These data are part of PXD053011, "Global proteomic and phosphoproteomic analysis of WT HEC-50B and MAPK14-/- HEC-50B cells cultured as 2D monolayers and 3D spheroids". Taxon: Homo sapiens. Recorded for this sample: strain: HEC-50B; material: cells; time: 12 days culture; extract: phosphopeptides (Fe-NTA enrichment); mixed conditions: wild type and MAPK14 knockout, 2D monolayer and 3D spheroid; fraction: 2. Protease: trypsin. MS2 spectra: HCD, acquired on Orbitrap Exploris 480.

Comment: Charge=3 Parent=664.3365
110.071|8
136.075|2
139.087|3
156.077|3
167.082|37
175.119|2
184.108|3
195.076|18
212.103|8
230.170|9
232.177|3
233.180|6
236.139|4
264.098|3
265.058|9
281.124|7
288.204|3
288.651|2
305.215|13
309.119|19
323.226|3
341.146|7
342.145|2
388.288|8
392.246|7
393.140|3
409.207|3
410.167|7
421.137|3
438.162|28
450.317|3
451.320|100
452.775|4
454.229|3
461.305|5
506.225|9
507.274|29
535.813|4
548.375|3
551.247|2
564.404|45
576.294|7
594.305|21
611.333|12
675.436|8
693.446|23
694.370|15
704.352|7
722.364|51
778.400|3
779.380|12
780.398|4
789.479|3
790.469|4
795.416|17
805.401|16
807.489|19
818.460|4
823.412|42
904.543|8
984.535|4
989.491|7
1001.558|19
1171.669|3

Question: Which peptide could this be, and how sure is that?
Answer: [TMTpro]-SDSQTPS[Phospho]PNEIK[TMTpro]
Match confidence: 0.99

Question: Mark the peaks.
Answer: {"451.320": "y1", "564.404": "y2", "693.446": "y3", "807.489": "y4", "904.543": "y5", "452.775": "y5²⁺", "392.246": "b1", "507.274": "b2", "594.305": "b3", "722.364": "b4", "823.412": "b5", "675.436": "y3-H2O", "789.479": "y4-H2O", "790.469": "y4-NH3", "535.813": "y7-H3PO4²⁺", "1171.669": "y8-H3PO4", "576.294": "b3-H2O", "704.352": "b4-H2O", "805.401": "b5-H2O", "989.491": "b7-H3PO4", "694.370": "a4", "795.416": "a5", "184.108": "int PN-CO", "212.103": "int PN", "265.058": "int PS[Phospho]", "341.146": "int PNE", "454.229": "int PNEI", "305.215": "tag ion"}

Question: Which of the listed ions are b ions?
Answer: b1, b2, b3, b4 and b5.